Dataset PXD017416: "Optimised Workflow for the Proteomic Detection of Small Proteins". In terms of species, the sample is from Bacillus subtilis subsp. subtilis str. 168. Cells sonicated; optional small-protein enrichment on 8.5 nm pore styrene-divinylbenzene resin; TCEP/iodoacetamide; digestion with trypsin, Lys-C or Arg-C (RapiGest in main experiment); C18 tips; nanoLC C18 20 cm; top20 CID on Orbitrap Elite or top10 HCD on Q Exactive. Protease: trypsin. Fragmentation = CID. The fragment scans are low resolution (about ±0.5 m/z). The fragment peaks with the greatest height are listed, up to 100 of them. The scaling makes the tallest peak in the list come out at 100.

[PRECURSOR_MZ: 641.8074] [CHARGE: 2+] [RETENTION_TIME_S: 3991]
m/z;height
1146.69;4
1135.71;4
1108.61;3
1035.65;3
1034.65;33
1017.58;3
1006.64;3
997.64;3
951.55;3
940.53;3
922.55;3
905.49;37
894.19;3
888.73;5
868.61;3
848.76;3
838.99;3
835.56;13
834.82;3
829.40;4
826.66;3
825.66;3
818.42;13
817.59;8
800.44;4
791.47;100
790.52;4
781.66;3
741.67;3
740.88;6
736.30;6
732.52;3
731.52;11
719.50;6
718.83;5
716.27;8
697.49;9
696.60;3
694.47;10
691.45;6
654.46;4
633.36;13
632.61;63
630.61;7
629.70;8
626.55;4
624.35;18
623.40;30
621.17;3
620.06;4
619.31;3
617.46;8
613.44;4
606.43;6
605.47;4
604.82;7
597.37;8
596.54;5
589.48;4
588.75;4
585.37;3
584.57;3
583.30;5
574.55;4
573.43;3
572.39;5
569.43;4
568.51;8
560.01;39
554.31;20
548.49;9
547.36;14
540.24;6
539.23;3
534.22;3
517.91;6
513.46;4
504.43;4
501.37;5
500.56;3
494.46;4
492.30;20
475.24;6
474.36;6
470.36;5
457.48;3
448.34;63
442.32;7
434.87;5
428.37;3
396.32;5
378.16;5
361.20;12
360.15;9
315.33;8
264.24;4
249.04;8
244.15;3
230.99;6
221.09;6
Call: FTENPFVSGER [very strong]
PTMs: none
Chemical formula: C57H83N15O19
Precursor error: +1.0 ppm
Explained intensity: 47%
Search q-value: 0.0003
Protein match: Plipastatin synthase subunit A (ppsA, P39845)
Protein's organism: Bacillus subtilis
Observed mass: 1281.600 Da
Identified fragments: y3+ = 361.20 | y4+ = 448.34 | y5+ = 547.36 | y6+ = 694.47 | y7+ = 791.47 | y8+ = 905.49 | y9+ = 1034.65 | y10+ = 1135.71 | b3+ = 378.16 | b4+ = 492.30 | b7+ = 835.56 | b8+ = 922.55 | b10+ = 1108.61 | y9-NH3+ = 1017.58 | b3-H2O+ = 360.15 | b4-H2O+ = 474.36 | b4-NH3+ = 475.24 | b5-NH3+ = 572.39 | b7-NH3+ = 818.42 | p-H2O++ = 632.61 | y9+ 13C = 1035.65